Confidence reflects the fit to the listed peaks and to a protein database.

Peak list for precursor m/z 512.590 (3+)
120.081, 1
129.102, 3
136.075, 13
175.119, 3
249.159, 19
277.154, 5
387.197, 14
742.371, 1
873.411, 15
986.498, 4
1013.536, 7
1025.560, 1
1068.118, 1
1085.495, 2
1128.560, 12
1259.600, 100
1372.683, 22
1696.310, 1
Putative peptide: YIMDLERLDPDR
Confidence: 0.99
Modified residues: none; Elemental formula: C66H106N18O22S; Monoisotopic mass: 1534.7450 Da; Matched intensity: 87%; Bond coverage: 6 of 11; Observed mass: 1534.748 Da; Residues whose order the peaks leave open: L5-D9, P10-D11
Explained peaks:
1259.60 y10
1372.68 y11
249.16 a2
387.20 y3
136.08 Y immonium
1128.56 y9
1013.54 y8
277.15 b2
175.12 y1

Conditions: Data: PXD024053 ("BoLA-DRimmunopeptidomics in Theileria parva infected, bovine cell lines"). The sample under study is from Bos taurus. Immunopeptidomics of Theileria parva-infected bovine lymphocyte cell lines with defined BoLA genotypes, to identify parasite peptides presented by BoLA-I and BoLA-DR as candidate T-cell antigens. These runs hold BoLA-DR (ILA-21) eluted peptides from individual cell lines, split into pooled odd and even HPLC fractions. Digestion: none; peptides measured without protease treatment.